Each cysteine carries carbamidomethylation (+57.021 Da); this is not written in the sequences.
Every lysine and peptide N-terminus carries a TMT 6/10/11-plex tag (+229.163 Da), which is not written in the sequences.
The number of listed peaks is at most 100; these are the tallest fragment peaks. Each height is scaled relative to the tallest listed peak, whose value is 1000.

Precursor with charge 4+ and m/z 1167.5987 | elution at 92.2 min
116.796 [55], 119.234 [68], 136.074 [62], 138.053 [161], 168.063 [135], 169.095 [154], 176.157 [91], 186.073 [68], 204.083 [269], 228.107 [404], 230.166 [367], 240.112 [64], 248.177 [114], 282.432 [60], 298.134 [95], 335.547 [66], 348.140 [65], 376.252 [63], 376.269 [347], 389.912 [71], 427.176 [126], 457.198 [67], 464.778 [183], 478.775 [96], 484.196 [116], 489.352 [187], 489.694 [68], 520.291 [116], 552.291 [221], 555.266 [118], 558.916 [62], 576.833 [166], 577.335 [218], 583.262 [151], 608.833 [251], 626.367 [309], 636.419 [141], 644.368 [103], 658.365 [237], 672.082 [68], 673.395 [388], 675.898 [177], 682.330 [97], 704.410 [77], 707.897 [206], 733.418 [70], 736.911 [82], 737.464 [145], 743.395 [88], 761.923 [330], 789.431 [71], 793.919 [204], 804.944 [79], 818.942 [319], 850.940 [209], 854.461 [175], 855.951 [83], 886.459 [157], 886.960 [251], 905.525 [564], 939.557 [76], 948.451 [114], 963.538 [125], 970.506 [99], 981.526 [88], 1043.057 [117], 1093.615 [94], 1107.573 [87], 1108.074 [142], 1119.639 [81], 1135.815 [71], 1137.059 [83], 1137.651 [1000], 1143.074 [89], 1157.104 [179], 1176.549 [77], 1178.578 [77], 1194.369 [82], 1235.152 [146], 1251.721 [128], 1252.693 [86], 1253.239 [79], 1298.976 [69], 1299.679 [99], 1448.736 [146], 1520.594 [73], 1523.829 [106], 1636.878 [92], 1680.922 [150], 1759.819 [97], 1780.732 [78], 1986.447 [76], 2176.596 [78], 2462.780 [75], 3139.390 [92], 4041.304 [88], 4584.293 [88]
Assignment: TLRCPVM(ox)LVVGDNAPAEEGVVECN(deam)SKLDPTTTTFLK selected as M+1, 0.90
Mods: oxidation on M7 and deamidation on N24
Chemical formula: C194[13C]12H340N47[15N]3O65S3
Calculated mass: 4665.4312 Da
Intensity explained: 49%
Bonds covered: 22 of 35
Species: Mus musculus
Stretches of unproven order: T1-V6, G11-D12, P15-A16, G19-V20, C23-N24, S25-L27, P29-T30
Fragment annotation: 376.269 [y1]; 489.352 [y2]; 636.419 [y3]; 737.464 [y4]; 939.557 [y6]; 1137.651 [y8]; 1252.693 [y9]; 905.525 [y12^2]; 1043.057 [y14^2]; 1107.573 [y15^2]; 1157.104 [y16^2]; 1235.152 [y18^2]; 1299.679 [y19^2]; 478.775 [b6^2]; 552.291 [b7^2]; 608.833 [b8^2]; 658.365 [b9^2]; 707.897 [b10^2]; 793.919 [b12^2]; 850.940 [b13^2]; 886.459 [b14^2]; 970.506 [b16^2]; 1119.639 [y8-H2O]; 743.395 [b4-NH3]; 1251.721 [b9-CH4SO]; 1636.878 [b13-CH4SO]; 298.134 [internal PAE]; 427.176 [internal PAEE]; 484.196 [internal PAEEG]; 583.262 [internal PAEEGV]; 673.395 [internal N(deam)SKL]; 230.166 [intact tag]; 886.960 [b14^2 M+1]; 1108.074 [y15^2 M+1]

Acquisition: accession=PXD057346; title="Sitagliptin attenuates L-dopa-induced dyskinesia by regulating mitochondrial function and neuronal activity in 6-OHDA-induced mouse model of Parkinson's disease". Origin (species): Mus musculus. Sample conditions: run type: fraction series; material: striatum; mixed conditions: vehicle + L-dopa and sitagliptin + L-dopa; fraction: fraction 07. The enzyme used for digestion was trypsin. Peptides were fragmented with HCD and the spectra were recorded on Orbitrap Exploris 240.